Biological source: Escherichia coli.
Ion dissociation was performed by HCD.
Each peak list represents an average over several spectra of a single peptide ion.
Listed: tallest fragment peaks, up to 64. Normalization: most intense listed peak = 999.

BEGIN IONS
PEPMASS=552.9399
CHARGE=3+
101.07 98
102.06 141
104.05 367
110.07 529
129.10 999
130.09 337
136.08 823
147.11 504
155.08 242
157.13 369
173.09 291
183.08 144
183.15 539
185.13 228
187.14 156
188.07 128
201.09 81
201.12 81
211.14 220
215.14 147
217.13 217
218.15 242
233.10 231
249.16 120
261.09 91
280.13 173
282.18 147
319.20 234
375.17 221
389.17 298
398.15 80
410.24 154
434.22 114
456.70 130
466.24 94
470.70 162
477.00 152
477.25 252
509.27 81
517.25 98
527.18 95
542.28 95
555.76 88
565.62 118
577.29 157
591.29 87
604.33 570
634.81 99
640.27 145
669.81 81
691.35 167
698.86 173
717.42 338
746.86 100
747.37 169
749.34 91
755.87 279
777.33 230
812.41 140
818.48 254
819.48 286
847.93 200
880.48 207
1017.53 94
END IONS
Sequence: MEHELHYIGIDTAK
Certainty: secure
Molecular formula: C73H113N19O23S | Share of listed intensity explained: 58% | Bond coverage: 11 of 13 | Order not shown by the fragments: M1-E2, E4-L5
Marked peaks:
102.06,immonium E
104.05,immonium M
110.07,immonium H
129.10,y(1)-H2O
130.09,y(1)-NH3
136.08,immonium Y
147.11,y(1)
155.08,internal-TA-H2O
173.09,internal-TA
201.12,y(2)-NH3
218.15,y(2)
233.10,a(2)
261.09,b(2)
319.20,y(3)
389.17,b(6) 2+
398.15,b(3)
434.22,y(4)
466.24,y(12) 3+
470.70,b(7) 2+
509.27,y(9) 2+
517.25,internal-HELH
555.76,b(9) 2+
604.33,y(6)
640.27,b(5)
669.81,b(11) 2+
698.86,y(12) 2+
717.42,y(7)
749.34,a(6)
777.33,b(6)
880.48,y(8)
1017.53,y(9)